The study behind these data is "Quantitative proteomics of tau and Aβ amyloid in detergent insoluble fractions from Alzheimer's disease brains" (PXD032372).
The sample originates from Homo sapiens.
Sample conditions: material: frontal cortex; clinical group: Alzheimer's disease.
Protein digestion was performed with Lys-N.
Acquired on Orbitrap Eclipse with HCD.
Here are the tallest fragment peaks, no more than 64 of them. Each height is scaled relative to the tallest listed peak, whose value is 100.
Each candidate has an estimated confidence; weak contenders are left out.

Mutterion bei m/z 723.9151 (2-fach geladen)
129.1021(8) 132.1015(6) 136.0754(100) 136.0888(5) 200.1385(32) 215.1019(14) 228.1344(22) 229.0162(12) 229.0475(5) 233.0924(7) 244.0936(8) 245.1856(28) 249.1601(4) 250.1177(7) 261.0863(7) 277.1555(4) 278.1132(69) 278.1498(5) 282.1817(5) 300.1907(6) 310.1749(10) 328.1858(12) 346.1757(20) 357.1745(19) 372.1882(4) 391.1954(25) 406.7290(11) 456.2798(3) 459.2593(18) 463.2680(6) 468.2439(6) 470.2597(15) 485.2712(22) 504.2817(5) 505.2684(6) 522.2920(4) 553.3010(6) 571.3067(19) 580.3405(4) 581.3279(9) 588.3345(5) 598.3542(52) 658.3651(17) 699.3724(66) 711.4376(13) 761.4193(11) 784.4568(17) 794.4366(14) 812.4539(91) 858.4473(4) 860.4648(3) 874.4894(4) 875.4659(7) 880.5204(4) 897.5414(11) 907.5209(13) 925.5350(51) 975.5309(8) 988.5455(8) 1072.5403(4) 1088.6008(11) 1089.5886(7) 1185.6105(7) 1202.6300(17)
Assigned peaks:
132.10  y1
245.19  y2
522.29  y4
215.10  b2
328.19  b3
456.28  b4
571.31  b5
699.37  b6
812.45  b7
406.73  b7 2+
925.54  b8
463.27  b8 2+
1088.60  b9
1202.63  b10
658.37  b11 2+
504.28  y4-H2O
505.27  y4-NH3
310.17  b3-H2O
553.30  b5-H2O
794.44  b7-H2O
907.52  b8-H2O
1185.61  b10-NH3
300.19  a3
784.46  a7
897.54  a8
200.14  internal NL-CO
228.13  internal NL
244.09  internal DQ
249.16  internal IY-CO
250.12  internal YN-CO
277.16  internal IY
278.11  internal YN
357.17  internal DQL
372.19  internal KDQ
391.20  internal IYN
470.26  internal DQLI
485.27  internal LKDQ
136.08  Imm-Y
Peptide: [Acetyl]-ATLKDQLIYNLL
Reliability: 99%
Competing matches: -
Mods: acetylation on the N-terminus; Formula: C67H111N15O20; Calculated mass: 1445.8130 Da; Matched intensity: 77%; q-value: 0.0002; Order not shown by the fragments: A1-T2